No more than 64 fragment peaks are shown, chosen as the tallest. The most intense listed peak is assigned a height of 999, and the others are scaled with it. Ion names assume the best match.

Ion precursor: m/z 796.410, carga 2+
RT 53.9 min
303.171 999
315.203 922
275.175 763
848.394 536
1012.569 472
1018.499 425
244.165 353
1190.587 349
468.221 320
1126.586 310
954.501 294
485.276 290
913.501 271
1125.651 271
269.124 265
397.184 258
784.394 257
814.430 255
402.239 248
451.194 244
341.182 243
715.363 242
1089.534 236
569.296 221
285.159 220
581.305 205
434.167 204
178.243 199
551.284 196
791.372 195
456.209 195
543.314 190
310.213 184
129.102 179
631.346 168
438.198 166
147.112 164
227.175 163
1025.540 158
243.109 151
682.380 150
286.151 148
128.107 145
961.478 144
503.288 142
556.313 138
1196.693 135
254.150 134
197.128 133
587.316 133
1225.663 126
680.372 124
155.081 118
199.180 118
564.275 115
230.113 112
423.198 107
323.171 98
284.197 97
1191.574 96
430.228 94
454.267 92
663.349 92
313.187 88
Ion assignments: 303.171 [b2], 275.175 [a2], 848.394 [y9], 1018.499 [y11], 244.165 [y2], 1190.587 [y13], 1126.586 [y13-64], 954.501 [y11-64], 485.276 [b4-18], 784.394 [y9-64], 402.239 [b3], 1089.534 [y12], 285.159 [b2-18], 791.372 [y8], 129.102 [y1-18], 631.346 [b6], 147.112 [y1], 1025.540 [y12-64], 128.107 [a1], 961.478 [y10], 503.288 [b4], 556.313 [b5-18], 587.316 [y6], 1225.663 [y14-64], 230.113 [int. TAG]
Peptide call: [Acetyl]-LFVTAGLGGM[Oxidation]SGAQPK
Reliability: good, 85%
Molecular formula: C70H114N18O22S | Theoretical neutral mass: 1590.8076 Da | Share of listed intensity explained: 48% | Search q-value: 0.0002 | Protein match: Urocanate hydratase (hutU, A0A2A6EE48) | Protein's organism: Prevotella intermedia | Residues whose order the peaks leave open: L1-F2, G9-M10, S11-Q14

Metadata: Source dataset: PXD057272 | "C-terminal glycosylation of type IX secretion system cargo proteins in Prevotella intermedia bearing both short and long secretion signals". In terms of species, the sample is from Prevotella intermedia ATCC 25611 = DSM 20706. Recorded for this sample: strain: ATCC 25611; medium: brain-heart infusion and tryptic soy broth with hemin, vitamin K and cysteine; time: 24 h growth. Protease: trypsin. Instrument of acquisition: Orbitrap Fusion Lumos.